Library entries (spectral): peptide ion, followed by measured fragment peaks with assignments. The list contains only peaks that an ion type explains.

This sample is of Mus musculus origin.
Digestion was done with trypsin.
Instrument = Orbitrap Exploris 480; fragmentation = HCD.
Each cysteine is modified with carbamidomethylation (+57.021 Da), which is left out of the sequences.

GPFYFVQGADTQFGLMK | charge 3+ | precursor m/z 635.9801
120.081 100 imm. F
127.087 20 a2
129.066 9 int GA
129.102 42 y1-18
130.086 24 y1-17
136.076 50 imm. Y
143.118 8 int GL-28
147.113 40 y1
155.081 29 b2
159.077 7 int AD-28
171.112 11 int GL
187.071 9 int AD
200.139 28 int VQ-28
217.134 10 int PF-28
228.133 19 int VQ
245.131 9 int PF
278.154 14 y2
302.151 15 b3
437.219 11 a4
448.259 17 y4
465.213 7 b4
584.288 12 a5
595.328 24 y5
612.278 18 b5
706.367 12 y6-17
723.383 6 y6
824.433 12 y7
939.466 14 y8
1067.517 13 y10
Match confidence: very strong, 99%

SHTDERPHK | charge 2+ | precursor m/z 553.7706
110.071 24 imm. H
129.102 4 y1-18
130.086 4 y1-17
147.113 3 y1
197.103 19 a2
207.088 5 b2-18
225.098 100 b2
235.119 4 int PH
239.113 2 int HT
266.161 2 y2-18
284.174 2 y2
308.137 2 b3-18
326.146 8 b3
381.224 7 y3
441.173 4 b4
471.715 4 b8-18(2+)
480.720 11 b8(2+)
501.248 15 y8-18(2+)
502.227 7 int TDER
510.254 13 y8(2+)
537.324 6 y4
544.765 25 prec-18(2+)
648.360 3 y5-18
666.368 36 y5
726.316 3 b6
764.369 3 y6-17
781.393 22 y6
864.436 13 y7-18
882.442 69 y7
960.424 4 b8
Match confidence: very strong, 99%

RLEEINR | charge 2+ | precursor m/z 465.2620
112.087 33 imm. R-17
158.093 24 y1-17
175.119 100 y1
272.136 12 y2-17
378.696 17 y6-17(2+)
402.244 14 y3
456.748 87 prec-17(2+)
528.279 37 b4
531.290 28 y4
641.363 18 b5
660.334 21 y5
755.408 17 b6
756.394 28 y6-17
773.412 37 y6
Match confidence: strong, 95%

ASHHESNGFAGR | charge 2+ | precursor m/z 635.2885
110.071 82 imm. H
112.087 5 imm. R-17
141.066 4 b2-18
158.093 9 y1-17
175.119 14 y1
225.098 5 int SH
232.140 5 y2
247.131 4 int HH-28
267.109 14 int HE
275.125 12 int HH
278.124 21 b3-18
286.151 5 y3-17
296.135 37 b3
405.199 18 a4
433.190 15 b4
479.217 6 y9-17(2+)
487.725 60 y9(2+)
507.268 10 y5
534.242 5 a5
556.256 36 y10(2+)
562.235 9 b5
590.761 5 y11-18(2+)
599.769 14 y11(2+)
621.311 10 y6
626.285 13 prec-18(2+)
626.774 13 prec-17(2+)
708.342 60 y7
819.378 11 y8-18
820.366 12 y8-17
837.383 91 y8
957.426 5 y9-17
974.442 100 y9
Match confidence: very strong, 99%

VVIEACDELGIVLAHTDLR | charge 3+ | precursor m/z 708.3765
110.072 6 imm. H
133.043 9 imm. C(cam)
171.149 100 a2
175.119 15 y1
185.165 12 int VI-28
199.144 80 b2
213.159 8 int VI
215.139 26 int IE-28
232.074 8 int AC
243.134 30 int IE
245.077 8 int DE
276.065 10 int CD
288.203 77 y2
300.155 7 int ELG
312.228 9 b3
314.171 10 int IEA
347.102 10 int ACD
358.161 5 int DEL
405.107 20 int CDE
413.230 8 y7(2+)
415.180 5 int DELG
441.275 5 b4
476.142 12 int EACD
504.277 11 y4
547.824 7 y10(2+)
604.363 7 y11(2+)
641.335 34 y5
712.373 46 y6
806.412 8 y14(2+)
825.458 53 y7
841.928 11 y15(2+)
924.523 68 y8
962.989 6 y17(2+)
1037.609 17 y9
1094.631 77 y10
1207.718 26 y11
1336.765 9 y12
1451.781 10 y13
Match confidence: very strong, 99%